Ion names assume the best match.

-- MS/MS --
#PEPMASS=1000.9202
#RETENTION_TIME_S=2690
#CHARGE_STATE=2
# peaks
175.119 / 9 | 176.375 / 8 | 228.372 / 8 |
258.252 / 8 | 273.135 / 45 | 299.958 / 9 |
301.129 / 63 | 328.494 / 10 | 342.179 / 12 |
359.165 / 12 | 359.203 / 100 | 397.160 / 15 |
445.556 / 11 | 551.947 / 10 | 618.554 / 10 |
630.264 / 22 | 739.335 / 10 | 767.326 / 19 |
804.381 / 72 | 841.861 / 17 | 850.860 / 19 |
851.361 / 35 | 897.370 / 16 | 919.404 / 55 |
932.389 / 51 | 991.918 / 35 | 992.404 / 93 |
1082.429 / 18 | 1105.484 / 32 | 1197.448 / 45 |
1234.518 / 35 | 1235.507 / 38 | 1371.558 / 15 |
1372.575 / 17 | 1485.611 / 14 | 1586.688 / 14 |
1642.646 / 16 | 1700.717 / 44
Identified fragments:
175.119	y1+
359.203	y3+
804.381	y6+
919.404	y7+
1105.484	y9+
1234.518	y10+
1371.558	y11+
1485.611	y12+
1586.688	y13+
1700.717	y14+
850.860	y14++
932.389	y15++
301.129	b2+
630.264	b5+
767.326	b6+
1082.429	b9+
1197.448	b10+
1642.646	b13+
342.179	y3-NH3+
841.861	y14-H2O++
397.160	b3-H2O+
273.135	a2+
991.918	precursor-H2O++
992.404	precursor-NH3++
851.361	y14++ iso1
Possible peptides:
1. HYNTNHEADDWC[Carbamidomethyl]VPSR - near certain
Calculated monoisotopic mass: 1999.8231 Da
Intensity explained: 84%
Cleavages seen: 11 of 15
Neutral mass: 1999.826 Da

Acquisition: Sample: Homo sapiens. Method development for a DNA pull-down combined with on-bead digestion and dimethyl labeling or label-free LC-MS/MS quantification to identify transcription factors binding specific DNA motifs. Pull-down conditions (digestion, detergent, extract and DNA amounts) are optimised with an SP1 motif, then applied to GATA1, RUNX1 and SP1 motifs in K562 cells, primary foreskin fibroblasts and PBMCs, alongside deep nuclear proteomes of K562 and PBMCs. Digestion protease: trypsin. Ions fragmented via HCD.